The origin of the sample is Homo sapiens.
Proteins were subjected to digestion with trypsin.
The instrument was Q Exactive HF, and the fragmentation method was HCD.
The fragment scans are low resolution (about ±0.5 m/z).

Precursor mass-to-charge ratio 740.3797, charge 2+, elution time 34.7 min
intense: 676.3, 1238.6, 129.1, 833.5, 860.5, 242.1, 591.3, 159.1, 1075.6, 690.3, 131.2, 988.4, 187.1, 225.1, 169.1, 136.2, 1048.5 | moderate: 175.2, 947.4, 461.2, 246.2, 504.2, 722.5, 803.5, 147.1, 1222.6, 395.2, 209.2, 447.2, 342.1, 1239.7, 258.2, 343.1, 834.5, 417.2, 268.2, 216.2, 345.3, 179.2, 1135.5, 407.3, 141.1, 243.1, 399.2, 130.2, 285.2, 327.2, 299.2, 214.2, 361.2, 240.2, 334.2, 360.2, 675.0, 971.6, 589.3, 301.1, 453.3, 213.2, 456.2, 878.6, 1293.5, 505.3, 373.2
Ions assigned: 136.2 is imm(Y) | 175.2 is y1 | 214.2 is a2 | 225.1 is b2-NH3 | 242.1 is b2 | 246.2 is y2 | 342.1 is y3-H2O | 360.2 is y3 | 447.2 is y4 | 504.2 is y5 | 591.3 is y6 | 690.3 is y7 | 803.5 is y8 | 860.5 is y9 | 988.4 is y10 | 1075.6 is y11 | 1238.6 is y12 | 1239.7 is y12+i
Top candidate: LQYSQGLVSGSNAR
Certainty: 0.99
PTMs: none; Matched intensity: 39%; From protein: Translation initiation factor eIF2B subunit delta (EIF2B4, Q9UI10); Position in protein: 212-225; Protein's organism: Homo sapiens